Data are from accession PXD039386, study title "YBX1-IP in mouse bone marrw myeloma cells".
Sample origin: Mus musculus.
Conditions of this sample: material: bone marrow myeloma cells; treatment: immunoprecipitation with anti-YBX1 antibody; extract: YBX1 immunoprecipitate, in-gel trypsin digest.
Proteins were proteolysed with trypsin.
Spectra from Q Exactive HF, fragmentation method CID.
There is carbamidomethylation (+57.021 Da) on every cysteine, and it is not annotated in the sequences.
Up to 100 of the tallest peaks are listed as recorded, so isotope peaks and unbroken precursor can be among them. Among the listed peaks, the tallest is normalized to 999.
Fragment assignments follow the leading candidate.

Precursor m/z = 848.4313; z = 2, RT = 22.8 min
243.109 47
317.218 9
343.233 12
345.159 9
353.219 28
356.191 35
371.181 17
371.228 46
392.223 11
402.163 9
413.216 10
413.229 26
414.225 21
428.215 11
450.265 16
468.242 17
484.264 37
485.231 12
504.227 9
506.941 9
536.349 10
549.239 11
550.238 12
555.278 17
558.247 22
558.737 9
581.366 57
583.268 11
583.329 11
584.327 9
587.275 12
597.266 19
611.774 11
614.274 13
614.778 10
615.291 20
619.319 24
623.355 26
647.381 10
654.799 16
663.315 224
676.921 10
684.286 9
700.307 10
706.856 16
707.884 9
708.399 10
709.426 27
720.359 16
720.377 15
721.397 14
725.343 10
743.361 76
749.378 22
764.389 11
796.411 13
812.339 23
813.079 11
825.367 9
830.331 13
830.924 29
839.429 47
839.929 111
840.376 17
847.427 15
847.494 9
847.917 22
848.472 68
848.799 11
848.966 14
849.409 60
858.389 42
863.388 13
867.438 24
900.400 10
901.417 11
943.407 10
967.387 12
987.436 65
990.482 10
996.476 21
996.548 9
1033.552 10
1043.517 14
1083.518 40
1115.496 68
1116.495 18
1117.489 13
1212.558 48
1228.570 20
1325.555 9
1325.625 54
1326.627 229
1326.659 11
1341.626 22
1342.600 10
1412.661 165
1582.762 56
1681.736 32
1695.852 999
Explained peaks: 1695.852 prec | 663.315 y_11++ | 1412.661 y_12 | 743.361 y_6 | 1115.496 y_9 | 987.436 y_8 | 581.366 b_6 | 1582.762 y_14 | 1325.625 y_11 | 839.429 prec-H2O++ | 371.228 b_4 | 858.389 y_7 | 484.264 y_4 | 353.219 b_4-H2O | 709.426 b_7 | 413.229 y_3 | 558.247 y_9++ | 1228.570 y_10 | 1116.495 y_9 iso1 | 468.242 int. PLQE | 840.376 y_7-H2O | 654.799 y_11-NH3++ | 450.265 b_5-H2O | 1117.489 y_9 iso2 | 343.233 a_4 | 549.239 y_9-H2O++ | 583.329 y_5 | 583.268 int. PLQED | 725.343 y_6-H2O
Rank 1: LGLSPLQEDCVATHR, 0.99
Mods: only the fixed ones
Calculated mass: 1694.8410 Da
Precursor error: +4.2 ppm
Share of listed intensity explained: 59%
Bond coverage: 11 of 14
Protein match: Hexokinase-2 (Hk2, O08528)
Protein's organism: Mus musculus